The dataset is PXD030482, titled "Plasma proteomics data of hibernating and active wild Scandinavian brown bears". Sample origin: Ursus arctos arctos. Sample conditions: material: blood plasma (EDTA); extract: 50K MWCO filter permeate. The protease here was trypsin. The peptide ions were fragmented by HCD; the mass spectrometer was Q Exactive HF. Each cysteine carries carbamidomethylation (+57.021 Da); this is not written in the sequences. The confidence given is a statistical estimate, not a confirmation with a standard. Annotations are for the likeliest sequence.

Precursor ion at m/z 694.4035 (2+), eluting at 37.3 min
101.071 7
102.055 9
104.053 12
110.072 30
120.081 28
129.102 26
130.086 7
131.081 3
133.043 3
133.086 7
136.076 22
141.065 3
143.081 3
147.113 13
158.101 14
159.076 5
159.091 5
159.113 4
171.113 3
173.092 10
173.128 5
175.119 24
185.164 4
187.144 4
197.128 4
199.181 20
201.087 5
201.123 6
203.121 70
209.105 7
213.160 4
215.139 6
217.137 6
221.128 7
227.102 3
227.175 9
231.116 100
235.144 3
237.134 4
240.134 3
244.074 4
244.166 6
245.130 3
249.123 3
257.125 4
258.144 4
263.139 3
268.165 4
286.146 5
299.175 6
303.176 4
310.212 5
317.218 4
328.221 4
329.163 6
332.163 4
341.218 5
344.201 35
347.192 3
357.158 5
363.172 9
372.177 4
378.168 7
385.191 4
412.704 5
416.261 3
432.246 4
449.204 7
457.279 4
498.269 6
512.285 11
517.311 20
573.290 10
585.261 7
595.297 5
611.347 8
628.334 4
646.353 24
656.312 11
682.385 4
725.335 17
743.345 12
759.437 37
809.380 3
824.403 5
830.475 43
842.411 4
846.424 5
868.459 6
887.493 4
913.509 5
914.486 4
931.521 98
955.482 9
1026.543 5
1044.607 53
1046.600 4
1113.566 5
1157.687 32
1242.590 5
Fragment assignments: y1 at 175.119, y2 at 303.176, y3 at 416.261, y4 at 517.311, y5 at 646.353, y6 at 759.437, y7 at 830.475, y8 at 931.521, y9 at 1044.607, y10 at 1157.687, b2 at 231.116, b3 at 344.201, y8-H2O at 913.509, a2 at 203.121, int(TA) at 173.092, int(VI-CO) at 185.164, int(IT-CO) at 187.144, int(IT-H2O) at 197.128, int(II-CO) at 199.181, int(VI) at 213.160, int(IT) at 215.139, int(II) at 227.175, int(IIT-H2O) at 310.212, int(IIT) at 328.221, immonium Q at 101.071, immonium E at 102.055, immonium M at 104.053
Putative IDs:
1) MVIITALETIQR (confidence 99%)
Modifications: none; Formula: C61H110N16O18S; Calculated mass: 1386.7905 Da; Error: +1.4 ppm; Intensity explained: 57%; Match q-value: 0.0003
Another precursor seems to contribute: HAFTGAASVESASGEAVHVEK/3 at m/z 695.34, with y1 at 147.113, b2 at 209.105, y4 at 512.285, b7 at 656.312, y6 at 682.385, b8 at 743.345, b9 at 842.411, y8 at 868.459, y9 at 955.482, y12 at 1242.590